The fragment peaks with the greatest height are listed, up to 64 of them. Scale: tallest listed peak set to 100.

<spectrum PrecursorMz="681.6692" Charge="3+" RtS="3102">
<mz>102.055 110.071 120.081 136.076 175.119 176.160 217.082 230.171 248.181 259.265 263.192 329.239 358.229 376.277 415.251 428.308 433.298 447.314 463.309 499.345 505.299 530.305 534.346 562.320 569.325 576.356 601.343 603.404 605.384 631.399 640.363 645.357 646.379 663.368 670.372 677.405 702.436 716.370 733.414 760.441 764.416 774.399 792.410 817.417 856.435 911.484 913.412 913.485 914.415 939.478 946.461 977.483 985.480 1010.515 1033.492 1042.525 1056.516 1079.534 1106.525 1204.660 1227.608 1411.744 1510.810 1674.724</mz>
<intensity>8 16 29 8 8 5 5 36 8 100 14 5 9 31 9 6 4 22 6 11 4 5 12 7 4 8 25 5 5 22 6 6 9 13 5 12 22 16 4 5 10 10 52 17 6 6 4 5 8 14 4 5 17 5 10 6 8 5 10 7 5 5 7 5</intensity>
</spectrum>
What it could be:
1. (+229.16)-QFGTEFASETDAQQVR (confidence 99%)
Monoisotopic mass: 2041.9908 Da | Mass error: -2.5 ppm | Explained intensity: 39% | Bonds covered: 13 of 15 | Precursor neutral mass: 2041.986 Da | Specificity: one end was not made by the enzyme
Peak identities: 792.410 [b5]; 230.171 [cleaved tag]; 120.081 [imm(F)]; 601.343 [y5]; 817.417 [y7]; 716.370 [y6]; 939.478 [b6]; 663.368 [b4]; 774.399 [b5-H2O]; 1033.492 [y9]; 764.416 [a5]; 358.229 [b1]; 175.119 [y1]; 102.055 [imm(E)]; 562.320 [b3]; 645.357 [b4-H2O]; 911.484 [a6]; 530.305 [y4]; 1079.534 [b8-H2O]; 1010.515 [b7]; 505.299 [b2]; 946.461 [y8]

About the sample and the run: Sample source (organism): Bacillus subtilis PY79. Conditions of this sample: strain: PY79; material: mature spores; extract: high pH reversed-phase peptide fraction; fraction: 2. The protease here was trypsin. The data come from Orbitrap Fusion.